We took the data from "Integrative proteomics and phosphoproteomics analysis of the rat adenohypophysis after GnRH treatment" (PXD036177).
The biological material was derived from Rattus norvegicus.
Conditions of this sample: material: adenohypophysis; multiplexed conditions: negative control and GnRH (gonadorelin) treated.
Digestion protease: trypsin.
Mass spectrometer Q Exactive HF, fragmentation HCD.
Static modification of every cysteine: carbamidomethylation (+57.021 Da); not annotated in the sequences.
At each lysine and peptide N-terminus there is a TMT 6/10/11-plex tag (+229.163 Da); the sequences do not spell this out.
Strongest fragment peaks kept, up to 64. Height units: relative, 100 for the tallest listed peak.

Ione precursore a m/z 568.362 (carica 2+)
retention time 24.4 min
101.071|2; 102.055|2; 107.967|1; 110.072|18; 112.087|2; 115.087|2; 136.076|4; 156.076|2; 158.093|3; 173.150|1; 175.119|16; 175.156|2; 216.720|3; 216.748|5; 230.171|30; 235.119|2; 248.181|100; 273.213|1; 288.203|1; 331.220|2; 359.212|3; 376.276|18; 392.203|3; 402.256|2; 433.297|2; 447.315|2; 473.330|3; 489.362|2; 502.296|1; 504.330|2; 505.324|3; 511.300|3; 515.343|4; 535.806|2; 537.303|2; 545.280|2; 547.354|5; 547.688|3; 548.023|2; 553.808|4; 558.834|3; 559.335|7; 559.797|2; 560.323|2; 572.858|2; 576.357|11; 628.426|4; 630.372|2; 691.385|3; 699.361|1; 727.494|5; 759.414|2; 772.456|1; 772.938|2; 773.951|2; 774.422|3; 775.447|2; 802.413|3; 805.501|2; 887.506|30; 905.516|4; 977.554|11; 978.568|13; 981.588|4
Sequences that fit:
#1 TAIIVPHR [high]
Modified residues: only the fixed ones | Calculated mass: 1134.7076 Da | Measured neutral mass: 1134.709 Da | Order not fixed by the main ion series: P6-H7
Peak labels: Imm-H (110.072); Imm-R-NH3 (112.087); y1-NH3 (158.093); y1 (175.119); tag ion (230.171); b1 (331.220); y3-NH3 (392.203); b2 (402.256); b3 (515.343); b4 (628.426); b5 (727.494); y7 (805.501)